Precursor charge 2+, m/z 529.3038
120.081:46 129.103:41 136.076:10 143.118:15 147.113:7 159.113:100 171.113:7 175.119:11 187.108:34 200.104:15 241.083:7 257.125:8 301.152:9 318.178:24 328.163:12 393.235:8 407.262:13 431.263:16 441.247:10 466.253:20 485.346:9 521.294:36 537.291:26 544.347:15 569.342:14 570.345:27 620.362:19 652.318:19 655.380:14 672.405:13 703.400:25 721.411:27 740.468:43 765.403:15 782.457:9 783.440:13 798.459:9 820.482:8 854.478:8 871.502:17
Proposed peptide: SVAQQLLNGK
Match probability: 99%
Also possible: n/a
Modifications: none
Molecular formula: C45H80N14O15
Precursor mass error: +0.3 ppm
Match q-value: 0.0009
From protein: Lysine-specific demethylase 5B (KDM5B, Q9UGL1)
Position in protein: 812-821
Ions assigned: y1 (147.113) | y3 (318.178) | y4 (431.263) | y5 (544.347) | y6 (672.405) | y8 (871.502) | b2 (187.108) | b8 (854.478) | y1-H2O (129.103) | y3-NH3 (301.152) | y6-NH3 (655.380) | y7-NH3 (783.440) | a2 (159.113) | int AQQ (328.163) | int AQQL (441.247)

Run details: Derived from Homo sapiens. Conditions of this sample: material: lung tumor tissue; clinical group: non-small cell lung carcinoma; extract: MHC class I immunoprecipitation (W6/32), eluted peptides. Digestion enzyme: none used. The mass spectrometer used for acquisition was orbitrap.